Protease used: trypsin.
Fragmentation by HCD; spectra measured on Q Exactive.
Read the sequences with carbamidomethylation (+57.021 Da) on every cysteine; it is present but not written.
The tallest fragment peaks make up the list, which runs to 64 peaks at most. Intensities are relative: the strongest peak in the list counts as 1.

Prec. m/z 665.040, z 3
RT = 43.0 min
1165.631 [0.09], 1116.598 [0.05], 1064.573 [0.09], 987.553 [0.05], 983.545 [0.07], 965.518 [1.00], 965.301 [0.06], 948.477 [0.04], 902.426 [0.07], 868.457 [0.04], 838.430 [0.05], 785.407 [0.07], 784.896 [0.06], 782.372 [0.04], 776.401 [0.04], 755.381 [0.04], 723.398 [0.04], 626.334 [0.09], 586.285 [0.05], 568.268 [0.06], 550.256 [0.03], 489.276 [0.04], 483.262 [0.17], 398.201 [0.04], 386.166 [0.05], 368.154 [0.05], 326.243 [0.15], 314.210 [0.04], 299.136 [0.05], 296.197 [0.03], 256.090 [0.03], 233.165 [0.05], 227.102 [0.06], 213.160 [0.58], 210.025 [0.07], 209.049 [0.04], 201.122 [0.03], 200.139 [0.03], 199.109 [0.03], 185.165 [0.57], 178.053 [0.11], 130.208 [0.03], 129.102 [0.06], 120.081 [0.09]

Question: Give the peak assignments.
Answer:
* 185.165 = a_2
* 201.122 = VT internal
* 213.160 = b_2
* 326.243 = b_3
* 483.262 = y_8++
* 489.276 = y_4
* 626.334 = y_5
* 755.381 = y_6
* 776.401 = y_15-NH3++
* 784.896 = y_15++
* 868.457 = y_7
* 948.477 = y_8-NH3
* 965.518 = y_8
* 1064.573 = y_9
* 1165.631 = y_10

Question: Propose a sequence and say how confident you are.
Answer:
  IVLVTSGGTTVPLEHNTVR [confident]